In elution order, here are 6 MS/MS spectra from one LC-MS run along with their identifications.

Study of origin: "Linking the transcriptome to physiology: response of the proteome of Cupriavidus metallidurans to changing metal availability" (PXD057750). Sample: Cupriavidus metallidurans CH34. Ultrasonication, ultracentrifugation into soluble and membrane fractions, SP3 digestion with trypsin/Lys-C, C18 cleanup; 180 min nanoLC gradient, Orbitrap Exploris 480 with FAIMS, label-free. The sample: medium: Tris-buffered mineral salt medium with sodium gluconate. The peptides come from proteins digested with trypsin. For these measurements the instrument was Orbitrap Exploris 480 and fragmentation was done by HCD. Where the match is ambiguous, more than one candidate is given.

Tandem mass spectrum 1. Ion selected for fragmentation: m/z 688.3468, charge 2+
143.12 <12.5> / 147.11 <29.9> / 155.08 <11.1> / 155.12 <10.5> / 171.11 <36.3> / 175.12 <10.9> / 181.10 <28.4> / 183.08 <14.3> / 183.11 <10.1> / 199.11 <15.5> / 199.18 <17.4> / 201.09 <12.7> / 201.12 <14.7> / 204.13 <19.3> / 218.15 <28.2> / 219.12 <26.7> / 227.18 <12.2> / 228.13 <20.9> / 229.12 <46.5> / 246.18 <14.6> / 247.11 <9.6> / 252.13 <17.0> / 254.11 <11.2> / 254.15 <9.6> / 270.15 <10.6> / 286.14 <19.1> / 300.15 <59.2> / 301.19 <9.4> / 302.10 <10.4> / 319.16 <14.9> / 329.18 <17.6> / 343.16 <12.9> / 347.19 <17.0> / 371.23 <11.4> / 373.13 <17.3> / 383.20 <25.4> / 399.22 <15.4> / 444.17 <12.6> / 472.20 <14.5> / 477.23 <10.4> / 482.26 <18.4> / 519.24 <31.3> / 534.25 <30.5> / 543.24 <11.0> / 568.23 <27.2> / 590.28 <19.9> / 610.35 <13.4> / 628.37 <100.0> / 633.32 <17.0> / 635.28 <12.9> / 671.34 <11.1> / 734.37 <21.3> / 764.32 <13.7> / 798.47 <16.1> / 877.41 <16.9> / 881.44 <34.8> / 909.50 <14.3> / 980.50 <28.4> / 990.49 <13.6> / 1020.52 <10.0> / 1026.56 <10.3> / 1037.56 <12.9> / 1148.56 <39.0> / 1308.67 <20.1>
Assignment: VQSALLEAMEER (strong)
Fragment annotation:
y(10)	1148.56
b(2)	228.13
b(5)-NH3	482.26
y(7)	877.41
y(6)	764.32
y(8)	990.49
y(5)	635.28
y(1)	175.12

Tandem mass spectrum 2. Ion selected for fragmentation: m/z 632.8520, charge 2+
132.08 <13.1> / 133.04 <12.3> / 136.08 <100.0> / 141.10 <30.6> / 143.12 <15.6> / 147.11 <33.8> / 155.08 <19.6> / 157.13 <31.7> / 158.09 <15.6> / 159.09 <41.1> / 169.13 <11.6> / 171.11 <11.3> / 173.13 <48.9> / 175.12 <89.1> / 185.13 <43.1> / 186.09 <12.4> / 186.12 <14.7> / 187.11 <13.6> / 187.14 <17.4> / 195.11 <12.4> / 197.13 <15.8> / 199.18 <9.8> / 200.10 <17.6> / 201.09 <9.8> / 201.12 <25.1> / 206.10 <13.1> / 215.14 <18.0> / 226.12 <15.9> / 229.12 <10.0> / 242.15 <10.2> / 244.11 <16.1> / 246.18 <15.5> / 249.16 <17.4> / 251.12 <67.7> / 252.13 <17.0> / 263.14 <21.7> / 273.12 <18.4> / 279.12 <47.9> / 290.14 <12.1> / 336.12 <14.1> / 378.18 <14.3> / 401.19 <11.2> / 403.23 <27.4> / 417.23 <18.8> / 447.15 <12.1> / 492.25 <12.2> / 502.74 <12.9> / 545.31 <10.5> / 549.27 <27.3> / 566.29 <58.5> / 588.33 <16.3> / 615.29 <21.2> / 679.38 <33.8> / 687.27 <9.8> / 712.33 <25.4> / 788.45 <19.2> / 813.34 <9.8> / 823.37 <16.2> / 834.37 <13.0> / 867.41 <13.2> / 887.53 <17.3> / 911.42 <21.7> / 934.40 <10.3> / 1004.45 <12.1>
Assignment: MFVVGEASILAK (strong)
Fragment annotation:
a(2)	251.12
b(2)	279.12
y(1)	147.11
y(2)-NH3	201.12
y(8)	788.45
y(9)	887.53
b(3)	378.18
Probable second peptide in the scan: IAIAGPMSGSVAQYGDMVK/3 at m/z 632.32, with b(2) 185.13, y(2) 246.18, y(4) 492.25, y(5) 549.27, y(6) 712.33, y(8) 911.42

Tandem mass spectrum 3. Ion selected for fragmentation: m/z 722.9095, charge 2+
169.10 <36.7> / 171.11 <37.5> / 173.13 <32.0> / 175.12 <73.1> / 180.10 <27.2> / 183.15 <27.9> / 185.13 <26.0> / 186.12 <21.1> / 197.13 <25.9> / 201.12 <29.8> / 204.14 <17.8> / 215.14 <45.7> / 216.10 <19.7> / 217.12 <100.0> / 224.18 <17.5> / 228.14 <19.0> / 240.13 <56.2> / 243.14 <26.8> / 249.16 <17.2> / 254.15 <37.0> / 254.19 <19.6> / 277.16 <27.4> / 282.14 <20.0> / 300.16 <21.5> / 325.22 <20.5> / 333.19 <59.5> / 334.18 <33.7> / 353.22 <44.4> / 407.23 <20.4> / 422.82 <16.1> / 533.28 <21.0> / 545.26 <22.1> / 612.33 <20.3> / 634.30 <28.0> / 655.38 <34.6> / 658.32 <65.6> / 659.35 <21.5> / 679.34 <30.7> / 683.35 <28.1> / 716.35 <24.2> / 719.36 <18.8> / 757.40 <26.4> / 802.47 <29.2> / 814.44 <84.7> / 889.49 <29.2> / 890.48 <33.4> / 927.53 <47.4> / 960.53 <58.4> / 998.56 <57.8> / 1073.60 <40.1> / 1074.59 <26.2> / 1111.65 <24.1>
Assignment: AVYLALGVLPDGTR (very strong)
Fragment annotation:
y(8)	814.44
y(1)	175.12
y(3)	333.19
y(10)	998.56
y(9)	927.53
b(2)	171.11
b(3)	334.18
y(11)	1111.65
y(5)	545.26

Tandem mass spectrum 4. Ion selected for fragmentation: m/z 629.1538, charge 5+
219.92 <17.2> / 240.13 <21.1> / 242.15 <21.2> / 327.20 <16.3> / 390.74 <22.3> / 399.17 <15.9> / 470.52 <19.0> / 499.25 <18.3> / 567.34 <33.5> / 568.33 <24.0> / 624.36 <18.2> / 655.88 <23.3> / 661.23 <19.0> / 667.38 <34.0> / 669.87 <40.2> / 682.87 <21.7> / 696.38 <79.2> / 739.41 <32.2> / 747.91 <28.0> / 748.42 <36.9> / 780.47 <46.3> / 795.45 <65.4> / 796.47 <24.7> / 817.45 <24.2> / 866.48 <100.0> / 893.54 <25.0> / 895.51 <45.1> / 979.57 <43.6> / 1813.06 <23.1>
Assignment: KRPDAVIIATGSEVGLAVGAADALAVEGVHVR (strong)
Fragment annotation:
y(8)	866.48
y(6)	696.38
y(7)	795.45
b(7)	780.47
y(9)	979.57
b(13)^2	669.87
b(15)^2 iso1	748.42
b(6)	667.38
y(5)	567.34
b(15)-NH3^2	739.41
b(15)^2	747.91
b(8)	893.54
b(7)^2	390.74
y(14)^2	682.87
internal GLA	242.15
y(9)^3	327.20

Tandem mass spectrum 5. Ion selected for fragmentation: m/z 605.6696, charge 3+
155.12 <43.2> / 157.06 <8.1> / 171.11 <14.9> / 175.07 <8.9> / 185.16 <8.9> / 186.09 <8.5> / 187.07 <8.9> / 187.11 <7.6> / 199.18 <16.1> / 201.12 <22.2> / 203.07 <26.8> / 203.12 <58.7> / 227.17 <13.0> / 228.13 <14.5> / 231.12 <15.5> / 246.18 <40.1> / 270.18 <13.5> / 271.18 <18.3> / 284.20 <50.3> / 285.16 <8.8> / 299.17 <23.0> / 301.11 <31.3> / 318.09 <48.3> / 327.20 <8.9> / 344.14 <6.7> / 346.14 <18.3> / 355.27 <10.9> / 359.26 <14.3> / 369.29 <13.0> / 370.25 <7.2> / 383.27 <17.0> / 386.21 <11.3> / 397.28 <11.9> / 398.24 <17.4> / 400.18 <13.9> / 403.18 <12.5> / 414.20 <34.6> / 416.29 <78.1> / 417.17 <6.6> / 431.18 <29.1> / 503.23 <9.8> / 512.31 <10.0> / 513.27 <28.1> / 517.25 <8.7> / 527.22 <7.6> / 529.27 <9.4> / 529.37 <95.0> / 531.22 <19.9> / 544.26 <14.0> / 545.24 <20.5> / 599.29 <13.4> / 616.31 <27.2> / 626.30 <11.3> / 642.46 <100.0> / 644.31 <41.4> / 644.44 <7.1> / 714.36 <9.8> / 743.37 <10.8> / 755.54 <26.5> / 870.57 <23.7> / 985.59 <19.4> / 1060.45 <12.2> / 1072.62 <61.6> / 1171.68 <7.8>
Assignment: VMDAGGLVSDDIIIGLVK (very strong)
Fragment annotation:
y(6)	642.46
y(5)	529.37
y(4)	416.29
y(10)	1072.62
a(2)	203.12
internal IIG	284.20
internal SDD	318.09
b(7)	644.31
y(2)	246.18
internal DAGG	301.11
internal SDDI	431.18
a(7)	616.31
internal SD	203.07
y(7)	755.54
y(8)	870.57
internal AGGL	299.17
b(6)	531.22
y(9)	985.59
b(3)	346.14
internal IGLV	383.27
internal II-CO	199.18
b(2)	231.12
internal GL	171.11
internal GGL	228.13
y(3)	359.26
internal GLV	270.18
internal II	227.17
b(11)	1060.45
internal IIIG	397.28
b(7)-H2O	626.30
b(8)	743.37
a(6)	503.23
internal SD-CO	175.07
internal DA	187.07
internal GGLV	327.20
internal AGG	186.09
y(11)	1171.68
internal VS	187.11
internal DDI	344.14

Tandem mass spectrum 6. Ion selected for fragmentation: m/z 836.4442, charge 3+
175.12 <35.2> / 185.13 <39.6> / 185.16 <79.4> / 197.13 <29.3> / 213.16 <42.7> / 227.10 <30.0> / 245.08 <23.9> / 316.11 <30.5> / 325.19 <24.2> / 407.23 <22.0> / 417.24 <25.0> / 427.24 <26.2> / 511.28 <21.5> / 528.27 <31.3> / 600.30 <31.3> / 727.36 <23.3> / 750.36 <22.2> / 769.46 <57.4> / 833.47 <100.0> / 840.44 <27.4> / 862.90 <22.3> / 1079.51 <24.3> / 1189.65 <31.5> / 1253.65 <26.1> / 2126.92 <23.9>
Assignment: LVDEAVAAAETIAGYSLPVVMM(+15.99)IK (strong); or LVDEAVAAAETIAGYSLPVVM(+15.99)MIK (very weak)
Fragment annotation for the leading candidate:
y(7)	833.47
a(2)	185.16
b(2)	213.16
internal IA	185.13
y(11)-CH4SO	1189.65
b(5)	528.27
internal DEA	316.11
internal PV	197.13
b(9)	840.44
y(11)	1253.65
y(7)^2	417.24
y(3)	407.23